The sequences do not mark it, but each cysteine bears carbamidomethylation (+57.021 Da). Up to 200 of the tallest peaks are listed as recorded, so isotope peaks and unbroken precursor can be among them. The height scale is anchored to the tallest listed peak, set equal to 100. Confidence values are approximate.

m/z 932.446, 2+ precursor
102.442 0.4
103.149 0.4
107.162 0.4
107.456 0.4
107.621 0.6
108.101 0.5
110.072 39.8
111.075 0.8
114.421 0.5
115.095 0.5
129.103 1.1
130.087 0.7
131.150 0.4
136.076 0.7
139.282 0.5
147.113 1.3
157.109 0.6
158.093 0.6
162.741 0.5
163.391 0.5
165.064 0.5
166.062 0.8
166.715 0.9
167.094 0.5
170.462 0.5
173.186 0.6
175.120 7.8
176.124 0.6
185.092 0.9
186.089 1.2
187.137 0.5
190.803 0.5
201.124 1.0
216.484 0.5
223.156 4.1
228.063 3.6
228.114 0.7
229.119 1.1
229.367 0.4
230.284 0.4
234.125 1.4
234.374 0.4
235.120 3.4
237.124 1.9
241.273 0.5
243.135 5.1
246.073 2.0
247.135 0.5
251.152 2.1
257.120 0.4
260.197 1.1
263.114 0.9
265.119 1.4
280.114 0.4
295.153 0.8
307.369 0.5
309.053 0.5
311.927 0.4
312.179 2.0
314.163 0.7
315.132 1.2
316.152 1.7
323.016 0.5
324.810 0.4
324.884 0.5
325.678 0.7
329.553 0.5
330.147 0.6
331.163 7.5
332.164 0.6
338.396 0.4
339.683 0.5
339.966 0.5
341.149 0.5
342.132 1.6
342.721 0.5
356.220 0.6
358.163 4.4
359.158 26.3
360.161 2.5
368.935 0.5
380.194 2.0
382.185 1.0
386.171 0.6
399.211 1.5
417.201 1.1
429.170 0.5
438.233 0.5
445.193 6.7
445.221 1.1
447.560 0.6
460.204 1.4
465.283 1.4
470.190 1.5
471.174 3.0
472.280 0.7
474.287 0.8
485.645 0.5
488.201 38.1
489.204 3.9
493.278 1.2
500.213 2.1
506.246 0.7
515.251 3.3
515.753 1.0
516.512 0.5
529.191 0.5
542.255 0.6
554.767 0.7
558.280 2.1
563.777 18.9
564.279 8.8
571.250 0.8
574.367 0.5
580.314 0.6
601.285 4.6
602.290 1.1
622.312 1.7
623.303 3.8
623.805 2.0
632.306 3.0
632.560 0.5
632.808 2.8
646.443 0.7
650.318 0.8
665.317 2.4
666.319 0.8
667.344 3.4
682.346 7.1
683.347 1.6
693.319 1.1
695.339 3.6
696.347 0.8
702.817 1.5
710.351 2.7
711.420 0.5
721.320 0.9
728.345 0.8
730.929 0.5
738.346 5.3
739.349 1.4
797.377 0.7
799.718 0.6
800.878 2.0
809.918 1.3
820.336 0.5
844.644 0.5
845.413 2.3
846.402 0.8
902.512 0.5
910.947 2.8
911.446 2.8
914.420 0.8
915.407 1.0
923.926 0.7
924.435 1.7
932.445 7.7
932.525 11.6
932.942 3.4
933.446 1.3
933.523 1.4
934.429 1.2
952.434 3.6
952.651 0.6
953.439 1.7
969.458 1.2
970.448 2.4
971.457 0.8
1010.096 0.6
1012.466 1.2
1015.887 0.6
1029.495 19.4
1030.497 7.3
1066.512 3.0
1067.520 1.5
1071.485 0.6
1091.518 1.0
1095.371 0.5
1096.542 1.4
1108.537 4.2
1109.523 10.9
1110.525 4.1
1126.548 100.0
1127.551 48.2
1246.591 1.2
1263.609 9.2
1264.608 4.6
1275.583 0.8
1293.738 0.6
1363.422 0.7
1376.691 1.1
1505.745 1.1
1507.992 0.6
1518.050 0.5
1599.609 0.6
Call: [Carbamyl]-SDLELHPPSYPWSHR [near certain, 99%]
PTMs: carbamylation on the N-terminus | Cleavages seen: 11 of 14 | Protein match: Cytochrome c1, heme protein, mitochondrial (CYC1, P08574) | Order taken from the database: S1-D2, P8-S9, P11-W12
Fragment annotation:
110.07,immonium H
111.08,immonium H isotope
136.08,immonium Y
157.11,y1-H2O
158.09,y1-NH3
175.12,y1
176.12,y1 isotope
185.09,internal PS
201.12,internal DL-CO
223.16,internal LH-CO
228.06,b2-H2O
229.12,internal DL
235.12,internal HP
243.14,internal LE
246.07,b2
251.15,internal LH
295.15,y2-NH3
312.18,y2
331.16,a3
332.16,a3 isotope
341.15,b3-H2O
356.22,internal LEL
358.16,internal DLE
359.16,b3
360.16,b3 isotope
380.19,internal ELH
382.19,y3-NH3
399.21,y3
460.20,a4
470.19,b4-H2O
488.20,b4
489.20,b4 isotope
493.28,internal LELH
506.25,y8-H2O++
515.25,y8++
515.75,y8++ isotope
554.77,y9-H2O++
563.78,y9++
564.28,y9++ isotope
601.29,b5
602.29,b5 isotope
623.30,y10-H2O++
623.81,y10-H2O++ isotope
632.31,y10++
632.81,y10++ isotope
665.32,y5-NH3
666.32,y5-NH3 isotope
682.35,y5
683.35,y5 isotope
710.35,a6
728.35,internal PPSYPW
738.35,b6
739.35,b6 isotope
809.92,y13++
845.41,y6
915.41,y7-NH3
923.93,prec-NH3++
932.45,prec++
932.94,prec++ isotope
933.45,prec++ 2nd isotope
1012.47,y8-NH3
1029.50,y8
1030.50,y8 isotope
1108.54,y9-H2O
1109.52,y9-NH3
1110.53,y9-NH3 isotope
1126.55,y9
1127.55,y9 isotope
1246.59,y10-NH3
1263.61,y10
1264.61,y10 isotope
1376.69,y11
1505.75,y12

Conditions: In terms of species, the sample is from Homo sapiens. Sample conditions: clinical group: histologically normal; time: adult; material: heart; extract: basic reversed-phase peptide fractionation; method: basic reversed-phase fractionation, LTQ Orbitrap Velos; fraction: 13. How were the ions fragmented? By HCD.